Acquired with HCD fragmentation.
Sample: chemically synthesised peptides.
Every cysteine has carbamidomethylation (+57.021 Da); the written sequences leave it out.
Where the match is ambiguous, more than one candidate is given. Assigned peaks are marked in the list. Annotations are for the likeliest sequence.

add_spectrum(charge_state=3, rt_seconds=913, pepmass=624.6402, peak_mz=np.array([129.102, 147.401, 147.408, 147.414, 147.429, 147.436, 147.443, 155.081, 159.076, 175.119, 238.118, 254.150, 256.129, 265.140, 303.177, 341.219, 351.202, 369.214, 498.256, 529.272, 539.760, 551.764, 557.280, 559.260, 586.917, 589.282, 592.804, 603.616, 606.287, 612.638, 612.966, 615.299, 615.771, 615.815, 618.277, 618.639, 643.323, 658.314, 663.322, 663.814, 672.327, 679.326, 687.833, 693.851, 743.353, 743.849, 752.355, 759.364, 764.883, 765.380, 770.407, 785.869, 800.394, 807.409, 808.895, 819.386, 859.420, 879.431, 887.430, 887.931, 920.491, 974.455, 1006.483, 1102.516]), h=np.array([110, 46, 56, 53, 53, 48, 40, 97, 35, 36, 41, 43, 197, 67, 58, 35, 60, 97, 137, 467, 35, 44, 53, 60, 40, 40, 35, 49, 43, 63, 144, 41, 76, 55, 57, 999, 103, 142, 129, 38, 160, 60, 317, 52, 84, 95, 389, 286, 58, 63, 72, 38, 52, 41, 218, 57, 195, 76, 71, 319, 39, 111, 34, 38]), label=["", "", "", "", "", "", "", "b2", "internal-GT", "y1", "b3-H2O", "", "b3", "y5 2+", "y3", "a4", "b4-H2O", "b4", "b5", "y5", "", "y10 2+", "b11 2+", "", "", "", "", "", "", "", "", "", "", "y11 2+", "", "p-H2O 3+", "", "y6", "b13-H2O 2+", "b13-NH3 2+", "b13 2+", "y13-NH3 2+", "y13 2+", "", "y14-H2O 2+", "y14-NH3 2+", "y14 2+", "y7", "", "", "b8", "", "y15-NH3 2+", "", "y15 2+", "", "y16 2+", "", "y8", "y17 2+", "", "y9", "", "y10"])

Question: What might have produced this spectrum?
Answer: PGTLEGSKQSQTEPEGAR, probability 99%